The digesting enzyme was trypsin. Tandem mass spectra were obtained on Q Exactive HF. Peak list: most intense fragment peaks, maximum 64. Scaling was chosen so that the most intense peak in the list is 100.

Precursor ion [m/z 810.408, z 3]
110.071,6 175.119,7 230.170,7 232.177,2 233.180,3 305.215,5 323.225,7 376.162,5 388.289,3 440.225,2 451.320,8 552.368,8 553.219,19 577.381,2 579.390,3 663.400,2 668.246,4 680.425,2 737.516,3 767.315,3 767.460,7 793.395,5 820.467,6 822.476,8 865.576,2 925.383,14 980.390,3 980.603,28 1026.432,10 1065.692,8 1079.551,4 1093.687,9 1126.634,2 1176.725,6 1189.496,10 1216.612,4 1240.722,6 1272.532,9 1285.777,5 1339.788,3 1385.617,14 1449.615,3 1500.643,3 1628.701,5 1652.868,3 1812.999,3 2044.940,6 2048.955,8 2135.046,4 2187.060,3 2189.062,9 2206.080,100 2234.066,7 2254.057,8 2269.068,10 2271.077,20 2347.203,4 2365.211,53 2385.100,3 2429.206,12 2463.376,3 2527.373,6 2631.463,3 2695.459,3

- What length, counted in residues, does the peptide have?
  15 residues long.

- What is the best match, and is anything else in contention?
  (tmtpro)-K(tmtpro)GADIM(ox)YTGTVDC(cam)W(diox)R (prob. 0.90)

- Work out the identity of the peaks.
  175.119: y1 | 305.215: intact tag | 376.162: y2-NH3 | 553.219: y3 | 668.246: y4 | 737.516: b1 | 767.315: y5 | 865.576: b3 | 925.383: y7 | 980.603: b4 | 1026.432: y8 | 1065.692: a5 | 1093.687: b5 | 1176.725: b6-CH4SO | 1189.496: y9 | 1240.722: b6 | 1272.532: y10-CH4SO | 1339.788: b7-CH4SO | 1385.617: y11-CH4SO | 1449.615: y11 | 1500.643: y12-CH4SO | 1628.701: y14-CH4SO | 1812.999: b12-CH4SO | 2429.206: parent

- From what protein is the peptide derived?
  ADP/ATP translocase 1 (Slc25a4, Q05962), residues 245 to 259.

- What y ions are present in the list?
  y1, y3, y4, y5, y7, y8, y9 and y11.

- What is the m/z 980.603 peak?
  It is b4 at m/z 980.603: the first 4 residues (KGAD), charge 1+.

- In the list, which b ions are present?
  b1, b3, b4, b5 and b6.